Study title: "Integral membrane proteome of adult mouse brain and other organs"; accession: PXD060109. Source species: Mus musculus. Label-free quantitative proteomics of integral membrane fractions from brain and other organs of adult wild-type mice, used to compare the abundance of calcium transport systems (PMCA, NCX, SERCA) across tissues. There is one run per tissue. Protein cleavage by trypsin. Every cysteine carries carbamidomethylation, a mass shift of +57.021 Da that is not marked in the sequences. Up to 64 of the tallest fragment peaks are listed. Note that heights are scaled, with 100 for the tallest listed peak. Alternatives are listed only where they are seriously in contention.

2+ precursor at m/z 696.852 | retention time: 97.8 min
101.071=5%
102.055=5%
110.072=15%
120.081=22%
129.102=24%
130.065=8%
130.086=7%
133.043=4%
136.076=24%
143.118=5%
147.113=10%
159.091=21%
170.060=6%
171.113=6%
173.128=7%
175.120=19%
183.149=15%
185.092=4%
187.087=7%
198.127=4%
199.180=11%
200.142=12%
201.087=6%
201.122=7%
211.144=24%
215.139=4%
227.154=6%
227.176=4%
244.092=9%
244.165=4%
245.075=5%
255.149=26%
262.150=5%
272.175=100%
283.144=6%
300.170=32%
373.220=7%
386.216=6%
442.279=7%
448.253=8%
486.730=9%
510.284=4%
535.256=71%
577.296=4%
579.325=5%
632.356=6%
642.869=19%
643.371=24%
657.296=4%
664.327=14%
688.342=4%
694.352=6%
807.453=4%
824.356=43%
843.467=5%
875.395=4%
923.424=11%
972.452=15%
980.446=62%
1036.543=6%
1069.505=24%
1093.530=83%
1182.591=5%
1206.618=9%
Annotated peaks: 175.12 [y1] | 262.15 [y2] | 448.25 [y4] | 577.30 [y5] | 664.33 [y6] | 824.36 [y7] | 923.42 [y8] | 980.45 [y9] | 1093.53 [y10] | 1206.62 [y11] | 300.17 [b2] | 272.18 [a2] | 688.34 [prec-NH3 2+] | 143.12 [int(LG-CO)] | 171.11 [int(LG)] | 199.18 [int(IL-CO)] | 227.18 [int(IL)] | 102.06 [Imm-E] | 133.04 [Imm-C(cam)] | 159.09 [Imm-W]
Top hit: WILGVCSESVSR
Certainty: confident
Calculated monoisotopic mass: 1391.6867 Da; Explained intensity: 48%; Species: Mus musculus; Measured neutral mass: 1391.689 Da
Probable second peptide in the scan: IPLPPSWTDNPR, charge 2, m/z 696.87; its peaks: 211.14 [b2] | 386.22 [y3] | 875.40 [y7] | 972.45 [y8] | 1069.51 [y9] | 1182.59 [y10]